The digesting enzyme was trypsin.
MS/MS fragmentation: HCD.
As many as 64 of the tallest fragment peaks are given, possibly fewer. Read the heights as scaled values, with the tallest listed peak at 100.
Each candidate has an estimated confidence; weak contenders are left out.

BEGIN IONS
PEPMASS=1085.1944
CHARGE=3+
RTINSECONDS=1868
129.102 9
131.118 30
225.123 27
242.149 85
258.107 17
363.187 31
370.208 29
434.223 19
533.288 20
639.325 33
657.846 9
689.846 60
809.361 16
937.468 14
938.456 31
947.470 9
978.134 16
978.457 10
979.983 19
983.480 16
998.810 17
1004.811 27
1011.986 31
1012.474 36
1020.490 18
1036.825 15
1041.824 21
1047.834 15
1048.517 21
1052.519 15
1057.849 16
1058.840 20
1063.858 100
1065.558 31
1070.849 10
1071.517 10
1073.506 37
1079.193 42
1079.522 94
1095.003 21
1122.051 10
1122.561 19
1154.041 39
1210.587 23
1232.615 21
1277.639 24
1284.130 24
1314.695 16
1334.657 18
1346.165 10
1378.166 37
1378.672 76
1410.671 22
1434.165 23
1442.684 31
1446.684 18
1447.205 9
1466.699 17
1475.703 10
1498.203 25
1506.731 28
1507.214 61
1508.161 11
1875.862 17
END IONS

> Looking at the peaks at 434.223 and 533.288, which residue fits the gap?
Spacing 99.065 -> valine (V), residue mass 99.068.

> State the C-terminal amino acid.
K (lysine).

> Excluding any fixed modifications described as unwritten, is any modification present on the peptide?
Yes, it has oxidation on M22.

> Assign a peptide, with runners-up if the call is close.
LQQESTFLFHGNKTEDTPDKKM[Oxidation]EVASEK, probability 99%

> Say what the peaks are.
1063.858 (p-CH4SO(3+)), 1079.522 (p-NH3(3+)), 242.149 (b2), 1378.672 (y12), 689.846 (y12(2+)), 1079.193 (p-H2O(3+)), 1154.041 (y20(2+)), 1378.166 (y24(2+)), 639.325 (y11(2+)), 1011.986 (y18(2+)), 363.187 (y3), 1442.684 (y25(2+)), 1065.558 (y9), 938.456 (b16(2+)), 370.208 (b3), 1506.731 (y26(2+)), 1004.811 (y26(3+)), 225.123 (b2-NH3), 1498.203 (y26-NH3(2+)), 1277.639 (y11), 1284.130 (y22(2+)), 1434.165 (y25-NH3(2+)), 1210.587 (y21(2+)), 1410.671 (b24(2+)), 1048.517 (y9-NH3), 1095.003 (b19(2+)), 533.288 (y5), 434.223 (y4), 1122.561 (y20-CH4SO(2+) 13C), 979.983 (b17-H2O(2+)), 1334.657 (y23(2+)), 1875.862 (b16), 258.107 (int. QE), 809.361 (y7), 1314.695 (y12-CH4SO), 983.480 (y17(2+)), 937.468 (y8), 1122.051 (y20-CH4SO(2+)), 1475.703 (y13-H2O), 1071.517 (y19-H2O(2+)), 1346.165 (y24-CH4SO(2+)), 129.102 (y1-H2O), 947.470 (b8), 657.846 (y12-CH4SO(2+))